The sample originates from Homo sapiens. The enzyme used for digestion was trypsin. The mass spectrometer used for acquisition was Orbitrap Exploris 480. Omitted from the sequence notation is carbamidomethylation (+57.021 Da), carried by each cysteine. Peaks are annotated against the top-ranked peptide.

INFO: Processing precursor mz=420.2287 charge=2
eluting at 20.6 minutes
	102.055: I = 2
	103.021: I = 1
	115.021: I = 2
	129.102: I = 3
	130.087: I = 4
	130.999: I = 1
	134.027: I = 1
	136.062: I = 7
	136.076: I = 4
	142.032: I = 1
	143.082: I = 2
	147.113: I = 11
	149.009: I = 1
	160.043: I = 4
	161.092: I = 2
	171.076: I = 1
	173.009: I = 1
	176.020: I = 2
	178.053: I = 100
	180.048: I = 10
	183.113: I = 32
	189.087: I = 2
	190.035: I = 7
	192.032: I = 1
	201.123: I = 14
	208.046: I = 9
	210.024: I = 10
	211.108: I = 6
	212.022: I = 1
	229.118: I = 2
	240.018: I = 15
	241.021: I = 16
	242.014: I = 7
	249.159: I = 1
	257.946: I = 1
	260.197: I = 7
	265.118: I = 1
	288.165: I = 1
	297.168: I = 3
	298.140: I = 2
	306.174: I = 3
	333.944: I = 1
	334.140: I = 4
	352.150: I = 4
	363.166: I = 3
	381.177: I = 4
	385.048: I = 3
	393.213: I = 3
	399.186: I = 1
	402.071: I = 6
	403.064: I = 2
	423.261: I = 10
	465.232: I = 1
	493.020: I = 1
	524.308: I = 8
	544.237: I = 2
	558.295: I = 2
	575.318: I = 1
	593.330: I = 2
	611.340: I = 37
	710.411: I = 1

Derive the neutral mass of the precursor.
838.443 Da, where the mass equals 2 times (m/z − 1.00728).

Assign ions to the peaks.
102.055,a(1)
129.102,y(1)-H2O
130.087,y(1)-NH3
136.076,Y immonium
147.113,y(1)
201.123,a(2)
211.108,b(2)-H2O
229.118,b(2)
260.197,y(2)
297.168,y(5)-H2O²⁺
298.140,b(3)-H2O
306.174,y(5)²⁺
334.140,int STY-H2O
352.150,int STY
399.186,b(4)-H2O
423.261,y(3)
465.232,int STYI
524.308,y(4)
593.330,y(5)-H2O
611.340,y(5)
710.411,y(6)

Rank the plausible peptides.
EVSTYIK 99%

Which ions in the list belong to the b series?
b2.

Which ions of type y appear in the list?
y1, y2, y3, y4, y5 and y6.

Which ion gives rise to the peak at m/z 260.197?
Peak m/z 260.197 -> y(2): the last 2 residues (IK), charge 1+.

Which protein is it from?
Elongation factor 1-alpha 1 (EEF1A1, P68104), residues 173 to 179 (not unique: other genes encoding it, 1).